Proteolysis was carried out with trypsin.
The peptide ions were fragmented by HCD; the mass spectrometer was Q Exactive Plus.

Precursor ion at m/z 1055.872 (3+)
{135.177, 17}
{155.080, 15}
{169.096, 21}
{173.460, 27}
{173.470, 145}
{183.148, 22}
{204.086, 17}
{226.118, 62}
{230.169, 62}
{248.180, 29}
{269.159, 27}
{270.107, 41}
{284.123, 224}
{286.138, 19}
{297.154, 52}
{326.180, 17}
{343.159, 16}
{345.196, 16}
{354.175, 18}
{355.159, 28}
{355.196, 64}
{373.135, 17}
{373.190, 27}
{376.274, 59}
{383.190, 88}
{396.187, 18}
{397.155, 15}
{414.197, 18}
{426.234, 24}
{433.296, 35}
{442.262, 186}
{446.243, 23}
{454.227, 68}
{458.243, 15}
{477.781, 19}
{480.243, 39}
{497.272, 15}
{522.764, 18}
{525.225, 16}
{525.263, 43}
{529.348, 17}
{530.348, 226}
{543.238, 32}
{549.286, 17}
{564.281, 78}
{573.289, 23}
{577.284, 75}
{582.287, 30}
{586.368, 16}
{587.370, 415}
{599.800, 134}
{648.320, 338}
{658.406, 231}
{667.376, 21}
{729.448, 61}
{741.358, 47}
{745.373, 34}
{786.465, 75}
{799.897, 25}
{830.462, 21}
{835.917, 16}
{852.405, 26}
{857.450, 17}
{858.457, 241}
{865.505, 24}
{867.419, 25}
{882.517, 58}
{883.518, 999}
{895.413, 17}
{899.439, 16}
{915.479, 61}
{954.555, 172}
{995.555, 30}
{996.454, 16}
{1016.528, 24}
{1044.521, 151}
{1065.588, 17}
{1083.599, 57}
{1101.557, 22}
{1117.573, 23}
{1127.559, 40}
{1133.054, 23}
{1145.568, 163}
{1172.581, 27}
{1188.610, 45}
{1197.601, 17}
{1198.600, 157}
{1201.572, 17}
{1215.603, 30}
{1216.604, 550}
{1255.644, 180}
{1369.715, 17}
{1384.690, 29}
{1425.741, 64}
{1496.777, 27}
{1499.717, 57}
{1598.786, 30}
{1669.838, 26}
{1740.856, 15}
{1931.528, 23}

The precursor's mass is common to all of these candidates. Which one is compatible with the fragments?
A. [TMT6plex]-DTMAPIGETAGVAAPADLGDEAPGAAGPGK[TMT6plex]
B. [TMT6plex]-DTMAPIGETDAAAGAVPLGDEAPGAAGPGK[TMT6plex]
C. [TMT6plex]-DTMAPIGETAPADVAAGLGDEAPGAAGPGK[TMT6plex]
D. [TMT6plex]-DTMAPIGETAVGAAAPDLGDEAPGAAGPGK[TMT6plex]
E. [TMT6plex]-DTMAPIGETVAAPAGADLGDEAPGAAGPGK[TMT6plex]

[TMT6plex]-DTMAPIGETAPADVAAGLGDEAPGAAGPGK[TMT6plex], option C.

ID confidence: confident
Fragment ions:
* 155.080 = int(PG)
* 169.096 = int(AP)
* 226.118 = int(APG)
* 230.169 = cleaved tag
* 284.123 = int(PAD)
* 286.138 = int(ADV)
* 297.154 = int(APGA)
* 343.159 = int(GLGD)
* 345.196 = b1
* 354.175 = int(PGAAG)
* 355.159 = int(APAD)
* 373.135 = int(GDEA)
* 376.274 = y1
* 383.190 = int(PADV)
* 433.296 = y2
* 442.262 = y8 2+
* 446.243 = b2
* 454.227 = int(PADVA)
* 477.781 = y9 2+
* 525.263 = int(PADVAA)
* 530.348 = y3
* 549.286 = a3
* 577.284 = b3
* 587.370 = y4
* 648.320 = b4
* 658.406 = y5
* 729.448 = y6
* 745.373 = b5
* 786.465 = y7
* 830.462 = a6
* 858.457 = b6
* 883.518 = y8
* 915.479 = b7
* 954.555 = y9
* 1016.528 = a8
* 1044.521 = b8
* 1065.588 = y10-H2O
* 1083.599 = y10
* 1117.573 = a9
* 1127.559 = b9-H2O
* 1145.568 = b9
* 1188.610 = a10
* 1198.600 = b10-H2O
* 1216.604 = b10
* 1255.644 = y12
* 1384.690 = b12
* 1425.741 = y14
* 1496.777 = y15
* 1499.717 = b13
* 1598.786 = b14
* 1669.838 = b15
* 1740.856 = b16